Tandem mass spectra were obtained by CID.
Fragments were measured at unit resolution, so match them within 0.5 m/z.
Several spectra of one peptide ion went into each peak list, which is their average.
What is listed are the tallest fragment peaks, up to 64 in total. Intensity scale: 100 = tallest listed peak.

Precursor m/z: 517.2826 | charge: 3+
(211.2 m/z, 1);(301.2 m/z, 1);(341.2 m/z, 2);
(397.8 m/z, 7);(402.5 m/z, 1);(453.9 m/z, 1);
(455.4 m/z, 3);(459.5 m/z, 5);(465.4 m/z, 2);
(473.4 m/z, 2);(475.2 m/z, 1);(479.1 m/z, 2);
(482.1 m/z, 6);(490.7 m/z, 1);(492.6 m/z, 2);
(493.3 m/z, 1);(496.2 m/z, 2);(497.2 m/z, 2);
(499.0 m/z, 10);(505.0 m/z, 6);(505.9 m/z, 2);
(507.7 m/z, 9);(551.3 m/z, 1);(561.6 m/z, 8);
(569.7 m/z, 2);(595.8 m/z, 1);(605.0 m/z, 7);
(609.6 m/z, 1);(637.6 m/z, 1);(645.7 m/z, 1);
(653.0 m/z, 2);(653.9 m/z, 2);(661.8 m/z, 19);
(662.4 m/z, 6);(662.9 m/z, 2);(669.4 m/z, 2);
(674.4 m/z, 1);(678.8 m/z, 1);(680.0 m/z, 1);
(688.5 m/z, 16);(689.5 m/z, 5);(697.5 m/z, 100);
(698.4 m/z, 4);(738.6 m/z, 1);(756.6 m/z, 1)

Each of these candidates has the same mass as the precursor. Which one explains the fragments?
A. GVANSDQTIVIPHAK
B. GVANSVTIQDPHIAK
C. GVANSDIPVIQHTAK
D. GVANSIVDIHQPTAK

Final answer: D, GVANSIVDIHQPTAK. Looking at matched b and y ions, we get 4 for A, 5 for B, 4 for C and 9 for D.

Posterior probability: 99%
Annotation:
- 697.5: y13++
- 661.8: y12++
- 688.5: y13-H2O++
- 561.6: y10++
- 605.0: y11++
- 505.0: y9++
- 455.4: y8++